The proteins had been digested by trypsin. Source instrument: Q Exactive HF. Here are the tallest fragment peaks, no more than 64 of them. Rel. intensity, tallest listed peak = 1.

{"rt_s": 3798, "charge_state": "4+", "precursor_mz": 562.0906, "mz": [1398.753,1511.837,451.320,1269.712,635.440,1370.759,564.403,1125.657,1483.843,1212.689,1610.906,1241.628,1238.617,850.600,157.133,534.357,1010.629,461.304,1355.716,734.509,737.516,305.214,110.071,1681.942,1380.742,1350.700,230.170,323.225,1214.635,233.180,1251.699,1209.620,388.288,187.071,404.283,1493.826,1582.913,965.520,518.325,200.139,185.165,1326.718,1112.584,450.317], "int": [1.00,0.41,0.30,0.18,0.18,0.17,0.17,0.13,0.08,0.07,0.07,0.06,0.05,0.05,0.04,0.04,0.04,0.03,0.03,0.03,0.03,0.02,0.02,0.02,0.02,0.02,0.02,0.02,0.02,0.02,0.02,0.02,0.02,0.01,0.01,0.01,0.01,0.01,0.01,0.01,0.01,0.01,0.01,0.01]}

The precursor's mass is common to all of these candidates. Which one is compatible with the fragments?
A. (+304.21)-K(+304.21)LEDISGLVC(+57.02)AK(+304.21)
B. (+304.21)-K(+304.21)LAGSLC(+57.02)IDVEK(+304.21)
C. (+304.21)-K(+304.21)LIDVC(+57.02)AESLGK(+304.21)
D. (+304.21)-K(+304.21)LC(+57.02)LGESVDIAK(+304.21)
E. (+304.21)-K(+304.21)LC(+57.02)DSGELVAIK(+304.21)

E

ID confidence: confident
Fragment assignments: 187.071 internal GE, 305.214 whole tag, 451.320 y1, 564.403 y2, 635.440 y3, 734.509 y4, 737.516 b1, 850.600 b2, 1010.629 b3, 1125.657 b4, 1212.689 b5, 1251.699 b6-H2O, 1269.712 b6, 1370.759 a7, 1380.742 b7-H2O, 1398.753 b7, 1483.843 a8, 1493.826 b8-H2O, 1511.837 b8, 1582.913 a9, 1610.906 b9, 1681.942 b10